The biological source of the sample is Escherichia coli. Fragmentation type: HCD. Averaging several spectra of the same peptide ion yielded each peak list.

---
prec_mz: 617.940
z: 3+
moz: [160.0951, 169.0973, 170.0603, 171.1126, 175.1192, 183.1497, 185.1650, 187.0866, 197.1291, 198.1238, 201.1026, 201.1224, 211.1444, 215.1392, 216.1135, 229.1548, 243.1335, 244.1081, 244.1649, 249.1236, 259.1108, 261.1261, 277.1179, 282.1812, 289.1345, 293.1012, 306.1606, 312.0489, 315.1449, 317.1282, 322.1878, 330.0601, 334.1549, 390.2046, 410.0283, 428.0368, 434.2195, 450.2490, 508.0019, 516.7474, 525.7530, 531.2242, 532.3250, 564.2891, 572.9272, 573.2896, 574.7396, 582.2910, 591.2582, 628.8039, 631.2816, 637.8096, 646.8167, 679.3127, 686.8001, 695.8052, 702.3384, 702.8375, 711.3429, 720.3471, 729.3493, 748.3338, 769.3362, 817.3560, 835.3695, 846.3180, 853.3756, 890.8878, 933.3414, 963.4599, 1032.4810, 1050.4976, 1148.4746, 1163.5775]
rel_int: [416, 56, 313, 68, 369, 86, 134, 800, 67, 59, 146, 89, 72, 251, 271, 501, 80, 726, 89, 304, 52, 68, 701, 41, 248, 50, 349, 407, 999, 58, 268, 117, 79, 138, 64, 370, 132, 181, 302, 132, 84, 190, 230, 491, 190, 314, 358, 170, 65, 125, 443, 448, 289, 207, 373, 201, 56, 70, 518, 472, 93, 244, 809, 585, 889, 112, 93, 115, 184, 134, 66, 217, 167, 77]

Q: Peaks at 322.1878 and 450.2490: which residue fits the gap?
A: Spacing 128.0612 -> glutamine (Q), residue mass 128.0586.

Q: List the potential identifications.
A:
1. AGWFELSKSS[Phospho]DNQFR - probable, 95%
2. AGWFELSKS[Phospho]SDNQFR - outside chance, 5%

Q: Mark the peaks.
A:
- 175.1192: y1+
- 201.1224: int LS
- 215.1392: int EL-CO
- 216.1135: int GW-CO
- 243.1335: int EL
- 244.1081: int GW
- 249.1236: int FE-CO
- 259.1108: int FE-H2O
- 277.1179: int FE
- 306.1606: int WF-CO
- 315.1449: b3+
- 322.1878: y2+
- 334.1549: int WF
- 390.2046: int FEL
- 450.2490: y3+
- 525.7530: y9-H3PO4++
- 531.2242: y8++
- 564.2891: y4+
- 574.7396: y9++
- 582.2910: y10-H3PO4++
- 591.2582: b5+
- 631.2816: y10++
- 646.8167: y11-H3PO4++
- 679.3127: y5+
- 686.8001: y11-H2O++
- 695.8052: y11++
- 720.3471: y12-H3PO4++
- 748.3338: y6-H3PO4+
- 769.3362: y12++
- 835.3695: y7-H3PO4+
- 846.3180: y6+
- 853.3756: y13-H2O++
- 890.8878: y14++
- 933.3414: y7+
- 963.4599: y8-H3PO4+
- 1050.4976: y9-H3PO4+
- 1148.4746: y9+
- 1163.5775: y10-H3PO4+

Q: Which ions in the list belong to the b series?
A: b3 and b5.

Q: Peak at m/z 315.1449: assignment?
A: m/z 315.1449 represents b3+, namely the first 3 residues (AGW), charge 1+.

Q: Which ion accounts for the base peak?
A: The peak at m/z 315.1449 is the ion b3+, which here means the first 3 residues (AGW), charge 1+.

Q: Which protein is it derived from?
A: UPF0339 protein YegP (yegP, P76402), residues 2 to 16.